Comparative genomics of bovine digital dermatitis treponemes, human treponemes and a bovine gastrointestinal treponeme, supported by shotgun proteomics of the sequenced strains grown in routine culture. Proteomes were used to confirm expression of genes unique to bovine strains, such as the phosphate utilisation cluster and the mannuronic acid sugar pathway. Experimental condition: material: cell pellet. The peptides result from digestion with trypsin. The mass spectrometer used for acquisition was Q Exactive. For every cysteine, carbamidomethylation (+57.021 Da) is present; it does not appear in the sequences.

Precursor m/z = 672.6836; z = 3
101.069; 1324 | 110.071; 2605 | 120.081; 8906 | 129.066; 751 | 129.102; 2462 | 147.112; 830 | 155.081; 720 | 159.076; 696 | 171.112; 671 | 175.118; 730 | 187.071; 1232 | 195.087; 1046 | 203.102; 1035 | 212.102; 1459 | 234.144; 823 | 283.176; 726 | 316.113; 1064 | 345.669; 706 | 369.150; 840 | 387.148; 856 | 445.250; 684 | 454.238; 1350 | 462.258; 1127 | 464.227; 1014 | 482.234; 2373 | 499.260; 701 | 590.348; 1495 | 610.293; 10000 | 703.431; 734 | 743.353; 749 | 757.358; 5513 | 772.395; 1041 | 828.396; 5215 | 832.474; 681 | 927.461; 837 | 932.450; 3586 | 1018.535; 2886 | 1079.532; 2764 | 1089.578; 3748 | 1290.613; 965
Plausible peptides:
* HGSSIQFAVAGEEIKDLSK - 99%
Calculated monoisotopic mass: 2015.0324 Da | Intensity explained: 79% | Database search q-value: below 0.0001 | Source protein: Uncharacterized protein (HMPREF9195_01617, A0AA87NTY4) | Order taken from the database: H1-G2, G11-E12, D16-L17
Peak identities: 147.112 (y1), 234.144 (y2), 462.258 (y4), 590.348 (y5), 703.431 (y6), 832.474 (y7), 1018.535 (y9), 1089.578 (y10), 195.087 (b2), 369.150 (b4), 482.234 (b5), 610.293 (b6), 757.358 (b7), 828.396 (b8), 927.461 (b9), 129.102 (y1-H2O), 464.227 (b5-H2O), 454.238 (a5), 129.066 (int. AG), 159.076 (int. GE-CO), 171.112 (int. AV), 187.071 (int. GE), 316.113 (int. GEE), 387.148 (int. AGEE), 101.069 (Q immonium), 110.071 (H immonium), 120.081 (F immonium)
Probably mixed in: HGSAHLSIEFPGGVVDEGETPEQAAR (4+, m/z 673.33): 175.118 (y1), 445.250 (y4), 772.395 (y7), 932.450 (b9), 1290.613 (b13)